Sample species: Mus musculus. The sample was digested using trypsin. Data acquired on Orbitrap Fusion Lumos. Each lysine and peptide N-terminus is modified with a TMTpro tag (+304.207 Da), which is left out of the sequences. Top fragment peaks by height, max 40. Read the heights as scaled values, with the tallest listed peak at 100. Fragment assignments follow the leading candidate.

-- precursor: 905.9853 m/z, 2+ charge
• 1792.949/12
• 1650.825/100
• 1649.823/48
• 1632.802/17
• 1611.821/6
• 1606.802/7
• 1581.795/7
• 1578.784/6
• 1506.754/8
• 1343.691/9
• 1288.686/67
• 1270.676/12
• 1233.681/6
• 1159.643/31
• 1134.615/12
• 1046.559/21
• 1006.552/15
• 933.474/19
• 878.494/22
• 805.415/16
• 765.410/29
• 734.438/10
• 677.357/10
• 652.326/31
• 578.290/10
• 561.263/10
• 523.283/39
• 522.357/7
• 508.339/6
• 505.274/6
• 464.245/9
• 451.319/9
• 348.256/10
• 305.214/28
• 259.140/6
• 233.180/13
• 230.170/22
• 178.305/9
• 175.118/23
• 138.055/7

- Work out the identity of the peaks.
  175.118 y1 +R | 464.245 y4 +TST | 578.290 y5 +N | 677.357 y6 +V | 805.415 y7 +Q | 933.474 y8 +Q | 1046.559 y9 +L | 1159.643 y10 +L | 1288.686 y11 +E | 523.283 b1 +W[+31.9898] | 652.326 b2 +E | 765.410 b3 +L | 878.494 b4 +L | 1006.552 b5 +Q | 1134.615 b6 +Q | 1233.681 b7 +V | 259.140 y2-NH3 | 561.263 y5-NH3 | 1270.676 y11-H2O | 305.214 cleaved tag

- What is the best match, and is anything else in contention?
  W[+31.9898]ELLQQVNTSTR [90%]

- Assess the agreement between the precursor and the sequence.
  Compared with the calculated m/z (905.9846), the error amounts to +0.8 ppm.

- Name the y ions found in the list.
  y1, y4, y5, y6, y7, y8, y9, y10 and y11.

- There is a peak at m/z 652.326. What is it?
  The annotation at m/z 652.326 is b2, which stands for the first 2 residues (WE), charge 1+.